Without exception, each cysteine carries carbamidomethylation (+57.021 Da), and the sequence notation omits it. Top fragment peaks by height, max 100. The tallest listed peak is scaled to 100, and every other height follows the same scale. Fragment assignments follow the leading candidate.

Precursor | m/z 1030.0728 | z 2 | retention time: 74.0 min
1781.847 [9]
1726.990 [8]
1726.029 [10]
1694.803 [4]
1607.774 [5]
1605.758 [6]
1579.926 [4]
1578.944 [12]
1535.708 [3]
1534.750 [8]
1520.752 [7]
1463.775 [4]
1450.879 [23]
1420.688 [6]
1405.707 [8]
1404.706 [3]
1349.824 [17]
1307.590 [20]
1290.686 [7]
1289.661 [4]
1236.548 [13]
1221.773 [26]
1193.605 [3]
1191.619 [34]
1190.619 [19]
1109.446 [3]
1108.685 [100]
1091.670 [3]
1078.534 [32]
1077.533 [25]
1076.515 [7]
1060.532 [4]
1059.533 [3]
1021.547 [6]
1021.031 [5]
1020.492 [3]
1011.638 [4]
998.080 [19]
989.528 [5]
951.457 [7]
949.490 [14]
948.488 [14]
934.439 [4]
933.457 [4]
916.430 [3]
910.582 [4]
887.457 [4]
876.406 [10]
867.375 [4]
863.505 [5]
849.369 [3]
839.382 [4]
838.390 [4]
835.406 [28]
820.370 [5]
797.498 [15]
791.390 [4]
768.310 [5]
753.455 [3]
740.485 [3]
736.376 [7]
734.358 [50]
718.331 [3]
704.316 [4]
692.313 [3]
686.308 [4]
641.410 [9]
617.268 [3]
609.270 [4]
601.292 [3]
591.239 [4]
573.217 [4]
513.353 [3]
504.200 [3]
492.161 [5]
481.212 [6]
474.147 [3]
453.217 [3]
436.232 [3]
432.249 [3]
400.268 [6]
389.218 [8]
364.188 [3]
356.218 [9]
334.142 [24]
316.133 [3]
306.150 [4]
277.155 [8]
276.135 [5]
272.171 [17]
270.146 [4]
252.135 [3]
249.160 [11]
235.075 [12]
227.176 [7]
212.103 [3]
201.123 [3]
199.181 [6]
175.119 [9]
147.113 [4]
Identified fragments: 175.119 -> y1 | 235.075 -> b2 | 270.146 -> b3-CH4SO | 272.171 -> y2 | 306.150 -> a3 | 316.133 -> b3-H2O | 334.142 -> b3 | 400.268 -> y3 | 453.217 -> a4 | 481.212 -> b4 | 513.353 -> y4 | 609.270 -> b5 | 641.410 -> y6 | 692.313 -> b6-H2O | 740.485 -> y7 | 797.498 -> y8 | 820.370 -> b7-H2O | 838.390 -> b7 | 863.505 -> y16++ | 887.457 -> b8-CH4SO | 910.582 -> y9 | 933.457 -> b8-H2O | 934.439 -> b8-NH3 | 951.457 -> b8 | 998.080 -> parent-CH4SO++ | 1011.638 -> y10 | 1021.547 -> parent-NH3++ | 1091.670 -> y11-NH3 | 1108.685 -> y11 | 1221.773 -> y12 | 1349.824 -> y13 | 1450.879 -> y14 | 1578.944 -> y15 | 1726.029 -> y16
Proposed peptides:
* M[Oxidation]SVFQTQLPTLGVGALKPR: secure
Modifications: oxidation on M1 | Chemical formula: C92H155N25O26S | Calculated mass: 2058.1296 Da | Intensity explained: 42% | Protein's organism: Mus musculus | Observed mass: 2058.131 Da

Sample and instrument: Organism(s): Mus musculus. Conditions of this sample: strain: C57BL/6; material: jejunum enterocytes. Digestion protease: trypsin. Fragmentation mode: HCD.